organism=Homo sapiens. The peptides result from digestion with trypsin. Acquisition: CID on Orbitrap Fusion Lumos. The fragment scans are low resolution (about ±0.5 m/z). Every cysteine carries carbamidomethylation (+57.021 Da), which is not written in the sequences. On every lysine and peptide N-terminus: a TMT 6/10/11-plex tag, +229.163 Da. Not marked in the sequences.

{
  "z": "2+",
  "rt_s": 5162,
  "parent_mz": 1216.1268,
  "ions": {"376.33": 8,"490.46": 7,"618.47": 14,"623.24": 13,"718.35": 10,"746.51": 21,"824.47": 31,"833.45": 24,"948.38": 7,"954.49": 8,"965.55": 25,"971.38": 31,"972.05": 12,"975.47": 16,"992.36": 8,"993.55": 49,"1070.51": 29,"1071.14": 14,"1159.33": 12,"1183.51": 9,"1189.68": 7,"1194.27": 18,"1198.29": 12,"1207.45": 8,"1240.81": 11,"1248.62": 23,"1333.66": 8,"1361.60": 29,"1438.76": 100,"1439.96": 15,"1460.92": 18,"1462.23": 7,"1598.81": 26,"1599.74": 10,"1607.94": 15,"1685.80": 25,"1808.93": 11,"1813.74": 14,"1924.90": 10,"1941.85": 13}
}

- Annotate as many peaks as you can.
  376.33 y1, 623.24 y3, 824.47 y5, 971.38 y6, 1070.51 y7, 1183.51 y8, 1240.81 y9, 1438.76 y11, 1598.81 y12, 1685.80 y13, 1813.74 y14, 1941.85 y15, 490.46 b2, 618.47 b3, 746.51 b4, 833.45 b5, 993.55 b6, 1248.62 b9, 1361.60 b10, 1460.92 b11, 1607.94 b12, 1808.93 b14, 954.49 y6-NH3, 1924.90 y15-NH3, 975.47 b6-H2O, 718.35 a4, 965.55 a6, 1333.66 a10, 1439.96 y11 isotope, 1599.74 y12 isotope

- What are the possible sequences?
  {"LFQQSCPTGLVFSNSCK": 0.99}